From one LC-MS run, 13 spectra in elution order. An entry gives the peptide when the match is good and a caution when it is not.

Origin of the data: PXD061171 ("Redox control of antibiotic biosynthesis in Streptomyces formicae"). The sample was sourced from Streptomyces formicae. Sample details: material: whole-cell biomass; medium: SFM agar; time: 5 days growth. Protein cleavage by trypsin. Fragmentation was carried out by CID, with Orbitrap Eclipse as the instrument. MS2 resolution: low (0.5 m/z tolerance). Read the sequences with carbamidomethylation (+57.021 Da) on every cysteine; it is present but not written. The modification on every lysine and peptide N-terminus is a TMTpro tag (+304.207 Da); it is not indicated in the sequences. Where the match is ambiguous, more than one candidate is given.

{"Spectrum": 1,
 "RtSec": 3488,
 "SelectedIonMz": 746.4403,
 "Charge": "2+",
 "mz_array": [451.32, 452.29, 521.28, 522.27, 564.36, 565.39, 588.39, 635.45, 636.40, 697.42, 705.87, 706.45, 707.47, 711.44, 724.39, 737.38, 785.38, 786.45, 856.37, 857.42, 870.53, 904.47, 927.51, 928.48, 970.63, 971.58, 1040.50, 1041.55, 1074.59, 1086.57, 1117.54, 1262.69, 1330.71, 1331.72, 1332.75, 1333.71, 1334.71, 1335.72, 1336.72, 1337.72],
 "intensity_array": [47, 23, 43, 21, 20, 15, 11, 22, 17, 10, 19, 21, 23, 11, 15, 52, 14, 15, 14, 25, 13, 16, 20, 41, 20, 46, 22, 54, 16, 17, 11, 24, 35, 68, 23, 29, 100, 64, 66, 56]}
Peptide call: TDTYAAIK via the M+1 peak
Match confidence: 0.99
Explained peaks: y1 at 451.32, y2 at 564.36, y3 at 635.45, y4 at 706.45, y6 at 970.63, b2 at 521.28, b4 at 785.38, b5 at 856.37, b6 at 927.51, b7 at 1040.50

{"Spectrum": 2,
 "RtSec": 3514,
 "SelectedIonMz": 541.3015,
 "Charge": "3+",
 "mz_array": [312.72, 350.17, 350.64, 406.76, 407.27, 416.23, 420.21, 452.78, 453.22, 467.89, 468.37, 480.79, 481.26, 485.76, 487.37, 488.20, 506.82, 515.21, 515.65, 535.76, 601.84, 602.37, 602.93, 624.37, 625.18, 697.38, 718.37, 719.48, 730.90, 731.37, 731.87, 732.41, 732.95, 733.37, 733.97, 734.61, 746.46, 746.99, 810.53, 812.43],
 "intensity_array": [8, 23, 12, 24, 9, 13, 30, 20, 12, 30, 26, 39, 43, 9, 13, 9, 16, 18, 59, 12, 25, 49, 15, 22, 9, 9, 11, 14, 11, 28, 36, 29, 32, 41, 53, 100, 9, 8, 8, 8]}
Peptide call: HEQLWHALGAR
Match confidence: 0.55
Explained peaks: y4 at 416.23, y5 at 487.37, y6 at 624.37, y6²⁺ at 312.72, y7 at 810.53, b3²⁺ at 350.17, b4 at 812.43, b4²⁺ at 406.76, y6 M+1 at 625.18

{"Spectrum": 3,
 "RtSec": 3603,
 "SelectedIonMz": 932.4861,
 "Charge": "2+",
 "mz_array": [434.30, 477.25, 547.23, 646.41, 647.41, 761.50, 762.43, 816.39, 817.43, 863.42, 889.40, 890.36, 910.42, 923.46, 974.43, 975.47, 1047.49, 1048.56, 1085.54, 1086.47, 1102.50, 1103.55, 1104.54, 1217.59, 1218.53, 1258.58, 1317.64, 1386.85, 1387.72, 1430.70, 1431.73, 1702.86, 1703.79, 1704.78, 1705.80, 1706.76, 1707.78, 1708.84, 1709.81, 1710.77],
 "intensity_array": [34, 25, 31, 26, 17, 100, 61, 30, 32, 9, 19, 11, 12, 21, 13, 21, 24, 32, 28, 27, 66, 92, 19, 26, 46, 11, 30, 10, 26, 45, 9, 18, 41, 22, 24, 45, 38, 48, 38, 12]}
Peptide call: ELVDQGTPIEAACR via the M+1 peak
Match confidence: 0.80
Runners-up: ELVDQ(+0.98)GTPIEAACR, 0.15
The 1 Da shift has two readings: isotope or deamidation.
Explained peaks, assuming the first: y4 at 477.25, y7 at 816.39, y9 at 974.43, y10 at 1102.50, y11 at 1217.59, b1 at 434.30, b2 at 547.23, b3 at 646.41, b4 at 761.50, b5 at 889.40, b7 at 1047.49, b10 at 1386.85, y10-NH3 at 1085.54, b4 M+1 at 762.43, b5 M+1 at 890.36

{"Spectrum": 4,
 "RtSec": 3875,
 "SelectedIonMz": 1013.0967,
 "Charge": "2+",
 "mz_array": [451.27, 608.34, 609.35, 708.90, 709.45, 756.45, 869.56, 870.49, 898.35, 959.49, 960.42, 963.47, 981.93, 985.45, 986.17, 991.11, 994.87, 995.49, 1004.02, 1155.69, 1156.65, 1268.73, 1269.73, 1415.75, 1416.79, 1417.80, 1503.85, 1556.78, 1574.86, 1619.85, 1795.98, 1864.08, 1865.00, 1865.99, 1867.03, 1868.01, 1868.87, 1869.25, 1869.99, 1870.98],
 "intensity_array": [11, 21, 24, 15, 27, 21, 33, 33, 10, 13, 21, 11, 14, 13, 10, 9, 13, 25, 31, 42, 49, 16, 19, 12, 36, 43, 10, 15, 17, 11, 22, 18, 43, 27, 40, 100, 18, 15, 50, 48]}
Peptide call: TSDKDIFSAK via the M+1 peak
Match confidence: 0.99
Explained peaks: y1 at 451.27, y3 at 609.35, y4 at 756.45, y5 at 869.56, y7 at 1416.79, b3 at 608.34, b5 at 1155.69, b6 at 1268.73, b7 at 1415.75, b9-NH3 at 1556.78, y7²⁺ or b7²⁺ at 708.90, p-H2O²⁺ at 1004.02

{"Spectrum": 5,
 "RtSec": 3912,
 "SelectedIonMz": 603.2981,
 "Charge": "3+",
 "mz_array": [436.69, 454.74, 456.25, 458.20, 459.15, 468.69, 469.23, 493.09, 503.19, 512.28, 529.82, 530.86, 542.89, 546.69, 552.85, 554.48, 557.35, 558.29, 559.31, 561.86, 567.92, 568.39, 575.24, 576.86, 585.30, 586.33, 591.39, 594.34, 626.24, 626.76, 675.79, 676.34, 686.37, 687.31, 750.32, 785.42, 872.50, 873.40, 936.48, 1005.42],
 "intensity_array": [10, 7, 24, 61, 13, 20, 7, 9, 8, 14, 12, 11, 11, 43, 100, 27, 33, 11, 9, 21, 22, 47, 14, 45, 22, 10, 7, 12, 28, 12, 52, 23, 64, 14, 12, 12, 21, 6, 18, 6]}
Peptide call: TDN(+0.98)GGWSVEVPGER
Match confidence: 0.95
Explained peaks: y4 at 458.20, y5 at 557.35, y6 at 686.37, y7 at 785.42, y8 at 872.50, y8²⁺ at 436.69, y9²⁺ at 529.82, b5 at 750.32, b6 at 936.48, b7²⁺ at 512.28, b8²⁺ at 561.86, b9²⁺ at 626.24, b10²⁺ at 675.79, b7-H2O at 1005.42, b8-H2O²⁺ at 552.85, y4 M+1 at 459.15, y6 M+1 at 687.31, y8 M+1 at 873.40

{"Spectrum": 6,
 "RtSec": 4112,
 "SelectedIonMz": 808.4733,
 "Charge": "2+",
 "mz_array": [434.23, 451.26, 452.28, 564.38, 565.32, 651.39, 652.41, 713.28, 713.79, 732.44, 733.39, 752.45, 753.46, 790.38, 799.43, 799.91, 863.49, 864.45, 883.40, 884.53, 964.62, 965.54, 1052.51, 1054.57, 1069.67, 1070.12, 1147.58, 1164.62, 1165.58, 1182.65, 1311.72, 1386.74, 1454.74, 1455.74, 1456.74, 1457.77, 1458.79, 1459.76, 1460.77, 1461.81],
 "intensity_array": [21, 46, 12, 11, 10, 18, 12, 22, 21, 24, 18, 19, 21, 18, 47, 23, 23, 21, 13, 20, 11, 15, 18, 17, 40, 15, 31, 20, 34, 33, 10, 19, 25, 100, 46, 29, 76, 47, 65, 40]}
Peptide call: EQGLMTSIK via the M+1 peak
Match confidence: 0.95
Runners-up: EQ(+0.98)GLMTSIK, 0.05
The 1 Da shift has two readings: isotope or deamidation.
Explained peaks, assuming the first: y1 at 451.26, y2 at 564.38, y3 at 651.39, y4 at 752.45, y5 at 883.40, b1 at 434.23, b4 at 732.44, b5 at 863.49, b6 at 964.62, b8 at 1164.62, b8-NH3 at 1147.58, p-H2O²⁺ at 799.43, y1 M+1 at 452.28

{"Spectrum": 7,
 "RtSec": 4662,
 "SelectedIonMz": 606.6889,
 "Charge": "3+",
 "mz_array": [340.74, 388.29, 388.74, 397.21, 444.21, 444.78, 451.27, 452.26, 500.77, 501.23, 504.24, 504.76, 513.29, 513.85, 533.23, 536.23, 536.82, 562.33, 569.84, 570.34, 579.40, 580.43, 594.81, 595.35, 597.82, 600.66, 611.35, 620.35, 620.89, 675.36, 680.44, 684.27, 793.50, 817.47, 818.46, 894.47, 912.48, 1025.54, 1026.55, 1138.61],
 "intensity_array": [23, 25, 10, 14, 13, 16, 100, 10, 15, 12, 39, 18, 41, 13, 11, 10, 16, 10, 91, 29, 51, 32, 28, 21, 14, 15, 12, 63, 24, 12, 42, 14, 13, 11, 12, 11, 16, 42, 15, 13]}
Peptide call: LYDESILTQK
Match confidence: 0.99
Explained peaks: y1 at 451.27, y2 at 579.40, y3 at 680.44, y3²⁺ at 340.74, y4 at 793.50, b5 at 912.48, b6 at 1025.54, b6²⁺ at 513.29, b7 at 1138.61, b7²⁺ at 569.84, b8²⁺ at 620.35, b9²⁺ at 684.27, y5-H2O²⁺ at 444.78, b5-H2O at 894.47, b6-H2O²⁺ at 504.24, b9-H2O²⁺ at 675.36, y2-NH3 or y7²⁺ at 562.33, p-H2O³⁺ at 600.66, y1 M+1 at 452.26, b6 M+1 at 1026.55

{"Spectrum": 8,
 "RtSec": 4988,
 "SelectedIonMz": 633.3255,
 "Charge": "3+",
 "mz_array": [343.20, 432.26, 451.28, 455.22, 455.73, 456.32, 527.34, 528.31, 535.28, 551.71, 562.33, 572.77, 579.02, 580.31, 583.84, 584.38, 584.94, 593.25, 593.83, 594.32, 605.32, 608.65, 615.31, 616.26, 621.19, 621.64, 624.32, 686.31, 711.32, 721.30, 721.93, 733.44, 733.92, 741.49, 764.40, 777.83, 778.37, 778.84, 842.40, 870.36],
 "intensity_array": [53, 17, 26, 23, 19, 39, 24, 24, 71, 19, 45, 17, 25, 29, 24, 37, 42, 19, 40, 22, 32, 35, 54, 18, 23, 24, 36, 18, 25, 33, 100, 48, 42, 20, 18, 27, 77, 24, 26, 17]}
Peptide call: SGTLTYQMMYELR via the M+1 peak
Match confidence: 0.70
Explained peaks: y4 at 580.31, y5 at 711.32, y6 at 842.40, b5 at 764.40, b7²⁺ at 528.31, b8²⁺ at 593.83, b6-H2O²⁺ at 455.22, b8-H2O²⁺ at 584.94

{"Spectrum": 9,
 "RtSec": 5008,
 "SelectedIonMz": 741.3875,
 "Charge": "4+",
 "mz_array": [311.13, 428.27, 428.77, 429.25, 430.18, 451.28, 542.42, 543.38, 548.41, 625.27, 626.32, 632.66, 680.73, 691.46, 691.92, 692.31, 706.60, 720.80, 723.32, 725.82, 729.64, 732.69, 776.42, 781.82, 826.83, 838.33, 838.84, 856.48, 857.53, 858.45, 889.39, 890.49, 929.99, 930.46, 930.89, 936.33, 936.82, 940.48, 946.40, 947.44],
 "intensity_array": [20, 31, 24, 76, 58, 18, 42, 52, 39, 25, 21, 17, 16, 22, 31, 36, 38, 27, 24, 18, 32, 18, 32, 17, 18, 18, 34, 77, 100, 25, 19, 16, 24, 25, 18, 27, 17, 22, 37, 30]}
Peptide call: none found

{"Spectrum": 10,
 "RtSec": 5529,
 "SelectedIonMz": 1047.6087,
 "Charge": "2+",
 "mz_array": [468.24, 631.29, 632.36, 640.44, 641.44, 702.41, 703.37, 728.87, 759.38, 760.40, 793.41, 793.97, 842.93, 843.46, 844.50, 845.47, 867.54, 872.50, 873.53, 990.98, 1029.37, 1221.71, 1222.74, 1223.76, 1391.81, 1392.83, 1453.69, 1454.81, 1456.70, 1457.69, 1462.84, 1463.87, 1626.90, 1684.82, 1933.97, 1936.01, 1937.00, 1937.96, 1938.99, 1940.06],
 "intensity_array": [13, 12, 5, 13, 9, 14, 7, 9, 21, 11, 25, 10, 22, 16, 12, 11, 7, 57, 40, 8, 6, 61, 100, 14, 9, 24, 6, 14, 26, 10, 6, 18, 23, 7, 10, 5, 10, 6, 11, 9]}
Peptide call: YYAGLPGTVAGVPALIAR via the M+1 peak
Match confidence: 0.90
Explained peaks: y6 at 640.44, y9 at 867.54, y13 at 1221.71, y15 at 1391.81, y16 at 1462.84, b1 at 468.24, b2 at 631.29, b3 at 702.41, b4 at 759.38, b5 at 872.50, b12 at 1453.69, b2 M+1 at 632.36, b3 M+1 at 703.37, b4 M+1 at 760.40, b5 M+1 at 873.53

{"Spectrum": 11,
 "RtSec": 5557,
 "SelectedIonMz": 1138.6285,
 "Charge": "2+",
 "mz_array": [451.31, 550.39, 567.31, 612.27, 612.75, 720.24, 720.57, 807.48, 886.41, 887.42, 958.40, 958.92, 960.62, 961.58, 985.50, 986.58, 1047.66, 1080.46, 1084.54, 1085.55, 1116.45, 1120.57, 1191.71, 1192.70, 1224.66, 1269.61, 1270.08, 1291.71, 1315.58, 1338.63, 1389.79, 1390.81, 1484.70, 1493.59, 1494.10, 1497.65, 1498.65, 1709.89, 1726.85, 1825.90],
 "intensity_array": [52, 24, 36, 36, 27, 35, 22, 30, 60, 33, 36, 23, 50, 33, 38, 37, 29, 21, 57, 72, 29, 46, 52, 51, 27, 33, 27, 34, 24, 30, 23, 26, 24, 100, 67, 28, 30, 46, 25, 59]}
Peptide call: FDGFDVVGSSPEALVK via the M+1 peak
Match confidence: 0.99
Explained peaks: y1 at 451.31, y2 at 550.39, y6 at 960.62, y7 at 1047.66, y9 at 1191.71, y11 at 1389.79, b2 at 567.31, b5 at 886.41, b6 at 985.50, b7 at 1084.54, b10 at 1315.58, b5 M+1 at 887.42, y6 M+1 at 961.58

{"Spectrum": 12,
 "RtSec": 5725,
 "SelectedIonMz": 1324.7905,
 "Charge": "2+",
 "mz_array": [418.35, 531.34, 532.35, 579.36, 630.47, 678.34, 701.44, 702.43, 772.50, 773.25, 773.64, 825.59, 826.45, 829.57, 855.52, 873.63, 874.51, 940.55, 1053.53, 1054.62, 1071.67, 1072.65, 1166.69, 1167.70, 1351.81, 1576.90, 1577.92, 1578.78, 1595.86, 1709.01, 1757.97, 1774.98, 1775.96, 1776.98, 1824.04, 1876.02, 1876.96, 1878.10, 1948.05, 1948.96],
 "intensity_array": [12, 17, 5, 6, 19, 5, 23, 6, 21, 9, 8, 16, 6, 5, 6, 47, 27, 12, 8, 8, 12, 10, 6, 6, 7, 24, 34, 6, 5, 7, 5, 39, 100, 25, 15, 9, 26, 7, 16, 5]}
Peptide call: LIVAATPTPQ(+0.98)GQILDFVQK
Match confidence: 0.50
Runners-up: LIVAATPTPQGQILDFVQK via the M+1 peak, 0.35
The 1 Da shift has two readings: isotope or deamidation.
Explained peaks, assuming the first: y2 at 579.36, y3 at 678.34, y4 at 825.59, y5 at 940.55, y6 at 1053.53, y7 at 1166.69, y9 at 1351.81, y11 at 1577.92, y13 at 1775.96, y14 at 1876.96, y15 at 1948.05, b1 at 418.35, b2 at 531.34, b3 at 630.47, b4 at 701.44, b5 at 772.50, b6 at 873.63, b8 at 1071.67, b13 at 1595.86, b14 at 1709.01, b15 at 1824.04, y13-H2O at 1757.97, b6-H2O at 855.52, b8-NH3 at 1054.62, b2 M+1 at 532.35, b4 M+1 at 702.43, y4 M+1 at 826.45, b6 M+1 at 874.51, y11 M+1 at 1578.78, y13 M+1 at 1776.98, y14 M+1 at 1878.10, y15 M+1 at 1948.96

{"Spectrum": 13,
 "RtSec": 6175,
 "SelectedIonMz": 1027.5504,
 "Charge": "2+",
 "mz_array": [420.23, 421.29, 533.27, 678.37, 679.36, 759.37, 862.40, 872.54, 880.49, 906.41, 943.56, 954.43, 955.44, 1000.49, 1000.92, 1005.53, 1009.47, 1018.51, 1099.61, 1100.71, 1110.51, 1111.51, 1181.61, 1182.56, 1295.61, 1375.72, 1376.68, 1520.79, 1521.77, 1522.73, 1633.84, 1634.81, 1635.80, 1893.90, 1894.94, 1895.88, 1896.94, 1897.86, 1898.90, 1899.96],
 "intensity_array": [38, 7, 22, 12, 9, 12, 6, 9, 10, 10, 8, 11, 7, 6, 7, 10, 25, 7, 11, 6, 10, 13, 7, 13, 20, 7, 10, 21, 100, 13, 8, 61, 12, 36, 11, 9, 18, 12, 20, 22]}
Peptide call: DLPELAGVFEATSPFR via the M+1 peak
Match confidence: 0.99
Explained peaks: y6 at 678.37, y8 at 954.43, y10 at 1110.51, y11 at 1181.61, y14 at 1520.79, y15 at 1633.84, b1 at 420.23, b2 at 533.27, b4 at 759.37, b5 at 872.54, b6 at 943.56, b7 at 1000.49, b8 at 1099.61, b10 at 1375.72, b13 at 1634.81, b1 M+1 at 421.29, y8 M+1 at 955.44, b8 M+1 at 1100.71, b13 M+1 at 1635.80